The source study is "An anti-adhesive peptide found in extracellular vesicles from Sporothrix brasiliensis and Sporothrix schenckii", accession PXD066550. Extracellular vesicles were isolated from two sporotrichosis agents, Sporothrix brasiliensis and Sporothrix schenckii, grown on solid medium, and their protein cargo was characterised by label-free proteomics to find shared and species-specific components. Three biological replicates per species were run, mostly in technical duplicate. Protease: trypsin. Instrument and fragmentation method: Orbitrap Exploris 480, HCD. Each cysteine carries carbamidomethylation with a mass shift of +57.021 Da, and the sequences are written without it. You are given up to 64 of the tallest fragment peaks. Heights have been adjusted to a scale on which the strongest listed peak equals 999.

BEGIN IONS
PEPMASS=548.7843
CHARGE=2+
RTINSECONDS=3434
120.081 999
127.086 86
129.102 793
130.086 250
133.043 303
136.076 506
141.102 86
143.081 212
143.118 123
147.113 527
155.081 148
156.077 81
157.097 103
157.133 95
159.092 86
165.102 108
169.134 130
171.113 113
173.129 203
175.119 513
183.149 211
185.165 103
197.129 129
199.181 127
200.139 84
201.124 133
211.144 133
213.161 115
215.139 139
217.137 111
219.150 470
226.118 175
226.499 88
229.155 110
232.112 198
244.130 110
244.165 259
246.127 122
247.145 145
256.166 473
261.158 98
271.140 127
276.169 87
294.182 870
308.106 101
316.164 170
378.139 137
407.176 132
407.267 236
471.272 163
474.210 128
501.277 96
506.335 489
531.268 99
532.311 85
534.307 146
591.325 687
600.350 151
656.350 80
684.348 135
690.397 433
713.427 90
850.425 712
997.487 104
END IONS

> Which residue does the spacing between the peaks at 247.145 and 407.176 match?
The gap is 160.031, which matches cysteine (C) with carbamidomethylation, residue mass 160.031.

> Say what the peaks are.
175.119: y1 +R
534.307: y4 +PVY
591.325: y5 +G
690.397: y6 +V
850.425: y7 +C
997.487: y8 +F
247.145: b2 +VF
407.176: b3 +C
219.150: a2
120.081: immonium F
133.043: immonium C(cam)
136.076: immonium Y

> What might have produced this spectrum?
VFCVGPVYR
Assignment confidence: almost certain, 99%
Likely interfering peptide: GVNILVATPGR, 2+, precursor 548.83. Ions: b2 157.097, b3 271.140, y5 501.277, y6 600.350, y7 713.427